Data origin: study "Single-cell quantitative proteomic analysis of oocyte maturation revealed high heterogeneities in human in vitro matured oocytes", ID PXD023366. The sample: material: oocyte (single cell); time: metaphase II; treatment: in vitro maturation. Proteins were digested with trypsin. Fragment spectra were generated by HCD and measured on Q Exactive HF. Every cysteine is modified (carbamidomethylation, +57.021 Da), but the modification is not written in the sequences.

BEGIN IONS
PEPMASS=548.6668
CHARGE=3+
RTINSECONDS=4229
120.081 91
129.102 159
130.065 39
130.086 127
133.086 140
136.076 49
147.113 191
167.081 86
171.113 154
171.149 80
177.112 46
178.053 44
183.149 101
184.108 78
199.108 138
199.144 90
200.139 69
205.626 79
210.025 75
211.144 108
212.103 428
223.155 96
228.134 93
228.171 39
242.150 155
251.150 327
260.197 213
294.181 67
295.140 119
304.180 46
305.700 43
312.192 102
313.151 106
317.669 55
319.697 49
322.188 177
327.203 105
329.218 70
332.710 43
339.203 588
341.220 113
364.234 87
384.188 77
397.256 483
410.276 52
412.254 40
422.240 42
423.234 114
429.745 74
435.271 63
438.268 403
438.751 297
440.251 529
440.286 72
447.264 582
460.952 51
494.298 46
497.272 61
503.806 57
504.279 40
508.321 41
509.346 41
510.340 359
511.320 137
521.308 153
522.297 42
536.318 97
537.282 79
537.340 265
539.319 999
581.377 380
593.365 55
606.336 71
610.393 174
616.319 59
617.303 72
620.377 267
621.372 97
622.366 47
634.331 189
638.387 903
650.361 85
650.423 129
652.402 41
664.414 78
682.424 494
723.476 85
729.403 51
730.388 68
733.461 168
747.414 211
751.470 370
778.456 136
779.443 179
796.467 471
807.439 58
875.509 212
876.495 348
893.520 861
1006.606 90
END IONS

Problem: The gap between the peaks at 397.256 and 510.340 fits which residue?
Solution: The interval measures 113.084 and matches leucine or isoleucine (L/I), residue mass 113.084.

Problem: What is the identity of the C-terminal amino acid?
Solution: Residue: lysine (K).

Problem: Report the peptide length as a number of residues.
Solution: The peptide is 15 residues long.

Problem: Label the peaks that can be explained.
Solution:
  147.113 y1
  260.197 y2
  397.256 y3
  510.340 y4
  581.377 y5
  682.424 y6
  796.467 y7
  893.520 y8
  447.264 y8(2+)
  1006.606 y9
  503.806 y9(2+)
  199.108 b2
  312.192 b3
  440.251 b4
  539.319 b5
  638.387 b6
  751.470 b7
  129.102 y1-H2O
  130.086 y1-NH3
  664.414 y6-H2O
  332.710 y6-H2O(2+)
  778.456 y7-H2O
  779.443 y7-NH3
  875.509 y8-H2O
  876.495 y8-NH3
  438.751 y8-NH3(2+)
  294.181 b3-H2O
  422.240 b4-H2O
  521.308 b5-H2O
  522.297 b5-NH3
  620.377 b6-H2O
  733.461 b7-H2O
  171.113 a2
  412.254 a4
  511.320 a5
  610.393 a6
  723.476 a7
  171.149 int VV-CO
  183.149 int PL-CO
  184.108 int PN-CO
  199.144 int VV
  200.139 int QV-CO
  211.144 int PL
  212.103 int PN
  223.155 int LH-CO
  228.134 int QV
  242.150 int LQ
  251.150 int LH
  295.140 int PNT-H2O
  313.151 int PNT
  322.188 int ALH
  327.203 int QVV
  339.203 int PLQ
  341.220 int LQV
  364.234 int LHL
  384.188 int PNTA
  423.234 int TALH
  435.271 int ALHL
  438.268 int PLQV
  440.286 int LQVV
  497.272 int PNTAL
  537.340 int PLQVV
  634.331 int PNTALH
  650.423 int PLQVVL

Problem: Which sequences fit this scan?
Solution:
* TPLQVVLPNTALHLK | 0.99

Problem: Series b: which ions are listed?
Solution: b2, b3, b4, b5, b6 and b7.

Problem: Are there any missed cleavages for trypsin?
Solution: No missed sites.